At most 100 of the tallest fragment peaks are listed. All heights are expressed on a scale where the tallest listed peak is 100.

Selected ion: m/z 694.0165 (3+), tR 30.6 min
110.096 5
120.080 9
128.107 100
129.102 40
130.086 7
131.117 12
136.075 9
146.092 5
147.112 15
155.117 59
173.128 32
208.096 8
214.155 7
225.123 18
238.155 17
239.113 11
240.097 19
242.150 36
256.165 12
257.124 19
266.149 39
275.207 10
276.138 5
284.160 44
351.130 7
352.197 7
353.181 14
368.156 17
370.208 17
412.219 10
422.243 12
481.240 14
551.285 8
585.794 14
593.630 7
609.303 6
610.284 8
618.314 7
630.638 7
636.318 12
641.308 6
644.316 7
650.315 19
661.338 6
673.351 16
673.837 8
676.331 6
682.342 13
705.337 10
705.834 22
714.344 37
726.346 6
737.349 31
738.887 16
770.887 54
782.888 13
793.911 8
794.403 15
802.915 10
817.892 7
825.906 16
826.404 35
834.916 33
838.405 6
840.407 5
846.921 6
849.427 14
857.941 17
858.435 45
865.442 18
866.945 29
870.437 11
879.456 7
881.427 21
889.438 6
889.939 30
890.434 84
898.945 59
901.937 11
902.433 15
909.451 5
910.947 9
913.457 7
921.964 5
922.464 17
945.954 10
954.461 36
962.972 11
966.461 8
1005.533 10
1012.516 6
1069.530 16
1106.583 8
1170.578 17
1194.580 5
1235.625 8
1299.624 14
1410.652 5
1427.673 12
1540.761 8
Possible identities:
1. (+42.01)-LQQQLQETGFKGEEM(+15.99)KK, 70%
Peaks accounted for:
147.112,y1+
275.207,y2+
422.243,y3+
551.285,y4+
737.349,y6+
865.442,y7+
1012.516,y8+
1069.530,y9+
1170.578,y10+
585.794,y10++
1299.624,y11+
650.315,y11++
1427.673,y12+
714.344,y12++
1540.761,y13+
770.887,y13++
834.916,y14++
898.945,y15++
962.972,y16++
284.160,b2+
412.219,b3+
129.102,y1-H2O+
130.086,y1-NH3+
673.351,y6-CH4SO+
1005.533,y9-CH4SO+
1106.583,y10-CH4SO+
1235.625,y11-CH4SO+
618.314,y11-CH4SO++
641.308,y11-H2O++
1410.652,y12-NH3+
682.342,y12-CH4SO++
705.337,y12-H2O++
705.834,y12-NH3++
738.887,y13-CH4SO++
802.915,y14-CH4SO++
825.906,y14-H2O++
826.404,y14-NH3++
866.945,y15-CH4SO++
889.939,y15-H2O++
890.434,y15-NH3++
954.461,y16-NH3++
266.149,b2-H2O+
128.107,a1+
256.165,a2+
214.155,internal-QL-CO
242.150,internal-QL
257.124,internal-QQ
276.138,internal-M(+15.99)K
370.208,internal-QQL
120.080,imm F

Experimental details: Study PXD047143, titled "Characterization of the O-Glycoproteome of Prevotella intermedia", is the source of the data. Derived from Prevotella intermedia ATCC 25611 = DSM 20706. Recorded for this sample: strain: ATCC 25611. The digesting enzyme was trypsin. Recorded on Orbitrap Fusion Lumos.